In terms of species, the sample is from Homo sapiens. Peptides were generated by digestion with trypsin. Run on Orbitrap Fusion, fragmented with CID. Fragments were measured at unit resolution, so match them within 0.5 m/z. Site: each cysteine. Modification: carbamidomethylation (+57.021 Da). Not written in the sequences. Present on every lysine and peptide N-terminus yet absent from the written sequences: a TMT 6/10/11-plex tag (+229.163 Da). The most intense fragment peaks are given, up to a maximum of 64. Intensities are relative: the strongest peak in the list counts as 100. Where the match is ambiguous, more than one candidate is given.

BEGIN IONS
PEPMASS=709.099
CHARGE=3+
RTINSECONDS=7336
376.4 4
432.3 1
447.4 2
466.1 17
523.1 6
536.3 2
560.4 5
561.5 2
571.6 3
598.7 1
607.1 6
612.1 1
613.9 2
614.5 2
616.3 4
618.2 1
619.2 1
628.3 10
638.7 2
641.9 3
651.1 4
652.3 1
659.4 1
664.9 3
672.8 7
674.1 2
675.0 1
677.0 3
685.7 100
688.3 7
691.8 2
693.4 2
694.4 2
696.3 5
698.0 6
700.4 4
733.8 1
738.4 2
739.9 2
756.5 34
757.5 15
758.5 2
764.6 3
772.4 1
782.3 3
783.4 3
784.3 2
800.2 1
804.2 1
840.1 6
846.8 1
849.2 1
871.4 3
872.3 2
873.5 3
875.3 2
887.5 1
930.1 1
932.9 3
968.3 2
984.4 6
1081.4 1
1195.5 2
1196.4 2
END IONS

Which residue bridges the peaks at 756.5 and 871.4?
The gap comes to 114.9. The residue that fits is aspartate (D), residue mass 115.0.

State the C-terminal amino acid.
Lysine (K).

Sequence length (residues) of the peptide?
A total of 13 residues.

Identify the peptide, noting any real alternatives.
- DLKDNPLDPVLAK, probability 0.99

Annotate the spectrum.
y1 376.4 | y2 447.4 | y3 560.4 | y5 756.5 | y6 871.4 | b4 2+ 466.1 | b7 2+ 628.3 | b8 2+ 685.7 | b10 2+ 783.4 | b11 2+ 840.1 | y3 iso1 561.5 | y5 iso1 757.5 | y6 iso1 872.3